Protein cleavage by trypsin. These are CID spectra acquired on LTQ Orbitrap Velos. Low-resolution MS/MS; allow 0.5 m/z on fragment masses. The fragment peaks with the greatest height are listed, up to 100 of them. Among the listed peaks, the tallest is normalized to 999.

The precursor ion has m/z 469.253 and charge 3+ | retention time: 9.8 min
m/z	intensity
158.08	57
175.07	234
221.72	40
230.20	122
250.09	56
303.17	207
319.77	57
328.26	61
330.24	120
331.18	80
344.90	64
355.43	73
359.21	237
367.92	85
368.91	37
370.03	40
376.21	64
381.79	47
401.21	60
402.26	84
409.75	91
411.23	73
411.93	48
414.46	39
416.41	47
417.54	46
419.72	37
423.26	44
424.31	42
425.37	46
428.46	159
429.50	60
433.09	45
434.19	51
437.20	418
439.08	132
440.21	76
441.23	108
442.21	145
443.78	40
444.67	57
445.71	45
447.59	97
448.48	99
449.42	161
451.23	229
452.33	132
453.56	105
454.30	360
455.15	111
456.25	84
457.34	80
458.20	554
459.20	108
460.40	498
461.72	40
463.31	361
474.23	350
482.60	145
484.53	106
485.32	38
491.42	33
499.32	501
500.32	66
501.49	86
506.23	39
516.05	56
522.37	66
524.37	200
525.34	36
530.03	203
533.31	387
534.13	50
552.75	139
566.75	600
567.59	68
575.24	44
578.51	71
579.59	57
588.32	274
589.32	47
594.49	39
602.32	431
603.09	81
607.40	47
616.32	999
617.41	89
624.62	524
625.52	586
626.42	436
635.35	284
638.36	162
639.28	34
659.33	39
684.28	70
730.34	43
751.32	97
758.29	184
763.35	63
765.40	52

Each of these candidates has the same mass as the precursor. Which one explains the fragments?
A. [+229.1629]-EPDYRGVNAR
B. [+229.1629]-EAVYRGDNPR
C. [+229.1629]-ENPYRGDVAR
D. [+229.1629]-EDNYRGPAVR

D.

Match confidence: 99%
Labelled peaks: 175.07 = y1, 359.21 = b1, 409.75 = y7^2+, 442.21 = y4, 454.30 = b5^2+, 463.31 = parent-H2O^3+, 474.23 = b2, 499.32 = y5, 500.32 = y5 isotope, 524.37 = y9^2+, 566.75 = b8^2+, 588.32 = b3, 589.32 = b3 isotope, 616.32 = b9^2+, 638.36 = y6-NH3, 639.28 = y6-NH3 isotope, 751.32 = b4